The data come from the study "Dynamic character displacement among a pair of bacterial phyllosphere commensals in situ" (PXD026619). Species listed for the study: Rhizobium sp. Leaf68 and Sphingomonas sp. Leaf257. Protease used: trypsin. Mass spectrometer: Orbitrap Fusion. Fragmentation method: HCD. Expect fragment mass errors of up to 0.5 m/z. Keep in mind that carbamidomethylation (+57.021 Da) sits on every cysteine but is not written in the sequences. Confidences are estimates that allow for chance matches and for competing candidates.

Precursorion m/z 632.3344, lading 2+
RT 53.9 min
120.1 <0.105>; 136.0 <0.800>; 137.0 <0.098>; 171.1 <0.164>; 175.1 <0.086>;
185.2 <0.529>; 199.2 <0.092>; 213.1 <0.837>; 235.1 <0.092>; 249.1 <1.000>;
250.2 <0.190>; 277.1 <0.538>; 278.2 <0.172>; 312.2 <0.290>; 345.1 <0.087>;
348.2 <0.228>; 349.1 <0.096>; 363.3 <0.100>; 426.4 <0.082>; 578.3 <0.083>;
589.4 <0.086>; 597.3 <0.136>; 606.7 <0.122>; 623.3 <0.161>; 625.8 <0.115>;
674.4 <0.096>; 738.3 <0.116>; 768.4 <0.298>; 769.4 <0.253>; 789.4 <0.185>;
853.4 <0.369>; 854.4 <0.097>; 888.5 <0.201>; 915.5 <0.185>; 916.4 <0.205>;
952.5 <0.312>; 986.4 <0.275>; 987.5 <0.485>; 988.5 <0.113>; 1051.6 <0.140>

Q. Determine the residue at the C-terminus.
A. Residue: arginine (R).

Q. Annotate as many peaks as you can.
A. 175.1 [y1], 738.3 [y6], 853.4 [y7], 952.5 [y8], 1051.6 [y9], 213.1 [b2], 185.2 [a2], 312.2 [b3 or y5++], 854.4 [y7 M+1]

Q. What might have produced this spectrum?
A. VLVVDDSLTM[Oxidation]R
Certainty: very strong

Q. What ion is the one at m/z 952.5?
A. That's y8 at m/z 952.5, in other words the last 8 residues (VDDSLTMR), charge 1+.

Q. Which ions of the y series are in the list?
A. y1, y6, y7, y8 and y9.

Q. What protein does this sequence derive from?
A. protein-glutamate methylesterase (HKX05_00125, A0A7Y7QWL8, Sphingomonas sanguinis), residues 6 to 16 (shared; other genes: 3).